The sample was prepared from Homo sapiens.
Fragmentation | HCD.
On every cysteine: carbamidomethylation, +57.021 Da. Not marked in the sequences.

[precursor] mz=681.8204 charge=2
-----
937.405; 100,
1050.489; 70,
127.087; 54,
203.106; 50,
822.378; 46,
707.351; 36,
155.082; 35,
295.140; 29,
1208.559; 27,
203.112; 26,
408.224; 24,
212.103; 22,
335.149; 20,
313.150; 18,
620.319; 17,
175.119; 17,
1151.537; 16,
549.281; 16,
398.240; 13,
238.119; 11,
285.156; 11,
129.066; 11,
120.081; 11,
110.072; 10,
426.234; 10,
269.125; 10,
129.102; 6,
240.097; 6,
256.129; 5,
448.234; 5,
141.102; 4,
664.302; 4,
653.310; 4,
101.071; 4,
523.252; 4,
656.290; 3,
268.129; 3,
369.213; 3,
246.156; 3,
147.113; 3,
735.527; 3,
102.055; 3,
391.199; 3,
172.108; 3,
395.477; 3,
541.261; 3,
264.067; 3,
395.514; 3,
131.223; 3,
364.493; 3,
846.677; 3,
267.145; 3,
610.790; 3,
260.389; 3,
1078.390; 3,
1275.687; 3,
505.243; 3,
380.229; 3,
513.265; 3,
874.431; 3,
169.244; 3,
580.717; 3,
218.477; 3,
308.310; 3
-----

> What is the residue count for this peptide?
Its length is 13 residues.

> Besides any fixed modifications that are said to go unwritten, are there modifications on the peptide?
No.

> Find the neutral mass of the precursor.
1361.626 Da = 2 × (m/z − 1.00728).

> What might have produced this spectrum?
GPGTLDDSATICR
Estimated confidence: very high

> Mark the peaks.
y8 937.405
y9 1050.489
a2 127.087
y7 822.378
y6 707.351
b2 155.082
b4-H2O 295.140
y11 1208.559
b5-H2O 408.224
b3 212.103
y2 335.149
b4 313.150
y5 620.319
y1 175.119
y10 1151.537
y4 549.281
a5 398.240
int(PGT-H2O) 238.119
a4 285.156
b5 426.234
int(PGT) 256.129
y3 448.234
y12^2 653.310
b6-H2O 523.252
b7 656.290
int(PGTL) 369.213
b6 541.261
a6 513.265

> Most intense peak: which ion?
The signal at m/z 937.405 corresponds to y8, namely the last 8 residues (DDSATICR), charge 1+.